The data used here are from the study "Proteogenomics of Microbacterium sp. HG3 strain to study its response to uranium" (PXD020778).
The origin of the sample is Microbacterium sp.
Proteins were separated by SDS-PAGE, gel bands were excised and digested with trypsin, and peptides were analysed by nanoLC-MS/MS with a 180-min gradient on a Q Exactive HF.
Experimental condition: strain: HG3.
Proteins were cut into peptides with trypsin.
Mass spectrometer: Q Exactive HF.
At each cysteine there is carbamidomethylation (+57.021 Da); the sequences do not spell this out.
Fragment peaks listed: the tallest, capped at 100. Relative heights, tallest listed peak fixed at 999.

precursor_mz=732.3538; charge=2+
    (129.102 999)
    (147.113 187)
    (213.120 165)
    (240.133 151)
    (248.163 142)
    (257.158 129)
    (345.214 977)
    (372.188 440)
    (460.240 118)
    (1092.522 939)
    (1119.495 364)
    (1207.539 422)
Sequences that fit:
#1 KQDPATDTFDPTK | 99%
Modifications: none
Monoisotopic mass: 1462.6940 Da
Error: -0.6 ppm
Backbone bonds with an ion: 6 of 12
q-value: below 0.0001
Precursor neutral mass: 1462.693 Da
Fragment matches: y(1)-H2O at 129.102; y(1) at 147.113; b(2)-NH3 at 240.133; y(2) at 248.163; b(2) at 257.158; y(3) at 345.214; b(3) at 372.188; y(4) at 460.240; y(10) at 1092.522; b(10) at 1119.495; y(11) at 1207.539